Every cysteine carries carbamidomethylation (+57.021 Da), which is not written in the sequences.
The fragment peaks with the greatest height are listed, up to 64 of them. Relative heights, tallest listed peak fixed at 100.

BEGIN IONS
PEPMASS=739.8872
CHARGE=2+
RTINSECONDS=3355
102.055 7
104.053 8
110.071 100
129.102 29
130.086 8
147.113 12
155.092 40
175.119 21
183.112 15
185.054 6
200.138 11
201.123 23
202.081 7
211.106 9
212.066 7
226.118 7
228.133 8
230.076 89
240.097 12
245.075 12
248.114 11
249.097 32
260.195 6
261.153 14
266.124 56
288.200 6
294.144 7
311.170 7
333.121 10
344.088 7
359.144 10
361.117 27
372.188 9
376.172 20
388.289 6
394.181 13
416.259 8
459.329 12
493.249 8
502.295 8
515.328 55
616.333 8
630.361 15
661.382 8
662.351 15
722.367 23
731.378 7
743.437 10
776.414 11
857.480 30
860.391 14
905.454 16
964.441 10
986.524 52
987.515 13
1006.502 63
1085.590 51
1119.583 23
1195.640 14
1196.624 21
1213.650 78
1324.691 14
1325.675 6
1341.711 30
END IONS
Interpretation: HQQVENLDVQLR
Estimated confidence: 99%
Mods: none
Chemical formula: C62H103N21O21
Bonds covered: 11 of 11
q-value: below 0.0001
Neutral mass: 1477.760 Da
Peak labels:
m/z 110.071: H immonium
m/z 1213.650: y10
m/z 266.124: b2
m/z 515.328: y4
m/z 986.524: y8
m/z 1085.590: y9
m/z 249.097: b2-NH3
m/z 1341.711: y11
m/z 857.480: y7
m/z 1196.624: y10-NH3
m/z 175.119: y1
m/z 376.172: b3-H2O
m/z 630.361: y5
m/z 662.351: y11-H2O(2+)
m/z 1195.640: y10-H2O
m/z 1324.691: y11-NH3
m/z 394.181: b3
m/z 248.114: b2-H2O
m/z 200.138: int. QV-CO
m/z 964.441: b8
m/z 743.437: y6
m/z 493.249: b4
m/z 416.259: y3
m/z 228.133: int. QV
m/z 731.378: p-NH3(2+)
m/z 102.055: E immonium
m/z 288.200: y2
Apparently also in the isolation window: DNMITEDSDAKLK (2+, m/z 740.35): y1 147.113, b2 230.076, y2 260.195, b3 361.117, y3 388.289, y4 459.329, y6 661.382, y7 776.414, y8 905.454, y9 1006.502, y10 1119.583

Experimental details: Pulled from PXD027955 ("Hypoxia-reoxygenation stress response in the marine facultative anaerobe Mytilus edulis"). Organism(s): Mytilus edulis. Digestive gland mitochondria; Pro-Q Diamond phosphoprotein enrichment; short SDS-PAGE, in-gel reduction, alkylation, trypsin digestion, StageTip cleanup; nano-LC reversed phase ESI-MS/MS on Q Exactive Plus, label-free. Experimental condition: material: digestive gland mitochondria; extract: phosphoprotein enrichment; treatment: normoxic control. Digest: trypsin.